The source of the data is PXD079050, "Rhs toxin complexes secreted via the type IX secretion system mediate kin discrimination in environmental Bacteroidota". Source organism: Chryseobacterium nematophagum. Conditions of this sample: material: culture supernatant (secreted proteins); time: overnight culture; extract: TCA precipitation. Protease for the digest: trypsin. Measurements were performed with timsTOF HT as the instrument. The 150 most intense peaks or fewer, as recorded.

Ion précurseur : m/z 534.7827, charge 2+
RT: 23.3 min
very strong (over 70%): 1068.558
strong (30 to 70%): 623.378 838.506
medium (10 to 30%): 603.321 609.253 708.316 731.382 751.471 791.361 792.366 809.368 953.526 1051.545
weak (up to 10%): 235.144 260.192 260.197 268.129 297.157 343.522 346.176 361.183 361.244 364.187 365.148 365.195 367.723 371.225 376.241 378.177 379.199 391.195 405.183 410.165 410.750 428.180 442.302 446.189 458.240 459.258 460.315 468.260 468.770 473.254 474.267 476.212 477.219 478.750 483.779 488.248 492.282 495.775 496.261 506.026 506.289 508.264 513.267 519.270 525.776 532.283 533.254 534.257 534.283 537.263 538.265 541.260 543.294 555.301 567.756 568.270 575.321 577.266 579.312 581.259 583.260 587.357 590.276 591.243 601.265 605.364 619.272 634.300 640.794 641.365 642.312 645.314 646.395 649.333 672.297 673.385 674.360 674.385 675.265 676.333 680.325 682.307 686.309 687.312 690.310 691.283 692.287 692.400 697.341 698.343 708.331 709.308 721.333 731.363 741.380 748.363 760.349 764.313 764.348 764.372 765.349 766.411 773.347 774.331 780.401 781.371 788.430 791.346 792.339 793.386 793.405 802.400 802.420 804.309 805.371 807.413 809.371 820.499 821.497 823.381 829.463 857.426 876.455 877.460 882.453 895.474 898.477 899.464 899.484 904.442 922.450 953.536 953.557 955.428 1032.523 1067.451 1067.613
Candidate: DDSKYVTIK 0.99
Modified residues: none
Molecular formula: C47H77N11O17
Calculated monoisotopic mass: 1067.5499 Da
Share of listed intensity explained: 60%
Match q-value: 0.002
Assigned peaks: 260.197 = y2, 361.244 = y3, 460.315 = y4, 623.378 = y5, 751.471 = y6, 376.241 = y6^2, 838.506 = y7, 953.526 = y8, 446.189 = b4, 609.253 = b5, 708.316 = b6, 809.368 = b7, 405.183 = b7^2, 922.450 = b8, 442.302 = y4-18, 605.364 = y5-18, 367.723 = y6-17^2, 820.499 = y7-18, 410.750 = y7-18^2, 468.260 = y8-18^2, 428.180 = b4-18, 591.243 = b5-18, 690.310 = b6-18, 691.283 = b6-17, 791.361 = b7-18, 792.339 = b7-17, 904.442 = b8-18, 581.259 = a5, 680.325 = a6, 781.371 = a7, 525.776 = prec-18^2, 1068.558 = prec, 346.176 = internal-YVT-18, 364.187 = internal-YVT, 379.199 = internal-SKY, 492.282 = internal-KYVT, 692.287 = b6-17 M+1, 792.366 = b7-18 M+1, 821.497 = y7-18 M+1